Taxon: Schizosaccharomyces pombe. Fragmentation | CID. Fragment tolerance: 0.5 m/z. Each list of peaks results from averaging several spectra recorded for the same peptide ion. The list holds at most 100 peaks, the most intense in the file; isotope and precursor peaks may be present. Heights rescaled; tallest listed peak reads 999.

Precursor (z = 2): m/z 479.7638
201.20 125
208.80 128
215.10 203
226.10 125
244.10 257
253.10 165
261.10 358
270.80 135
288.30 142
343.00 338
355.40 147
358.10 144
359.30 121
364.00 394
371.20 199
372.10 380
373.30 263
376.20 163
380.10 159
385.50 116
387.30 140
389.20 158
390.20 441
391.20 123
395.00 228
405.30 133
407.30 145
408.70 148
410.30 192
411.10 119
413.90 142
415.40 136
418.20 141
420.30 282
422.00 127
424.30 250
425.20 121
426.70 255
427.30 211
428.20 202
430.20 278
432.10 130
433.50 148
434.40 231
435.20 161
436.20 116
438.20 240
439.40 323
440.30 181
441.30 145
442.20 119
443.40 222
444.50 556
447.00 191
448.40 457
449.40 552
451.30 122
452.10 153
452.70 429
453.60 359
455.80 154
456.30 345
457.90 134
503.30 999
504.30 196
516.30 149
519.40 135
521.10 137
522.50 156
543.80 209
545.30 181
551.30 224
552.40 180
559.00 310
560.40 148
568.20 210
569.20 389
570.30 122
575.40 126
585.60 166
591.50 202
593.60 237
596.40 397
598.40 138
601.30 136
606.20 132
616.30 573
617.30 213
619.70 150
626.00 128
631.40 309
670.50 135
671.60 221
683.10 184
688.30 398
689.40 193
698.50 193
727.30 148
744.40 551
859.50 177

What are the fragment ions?
* 261.10 = y2 +NK
* 390.20 = y3 +E
* 503.30 = y4 +L
* 616.30 = y5 +I
* 744.40 = y6 +Q
* 859.50 = y7 +D
* 215.10 = b2 +VD
* 343.00 = b3 +Q
* 456.30 = b4 +I
* 569.20 = b5 +L
* 244.10 = y2-NH3
* 438.20 = b4-H2O
* 551.30 = b5-H2O
* 391.20 = y3 13C
* 504.30 = y4 13C
* 570.30 = b5 13C
* 617.30 = y5 13C

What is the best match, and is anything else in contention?
VDQILENK
Confidence: 99%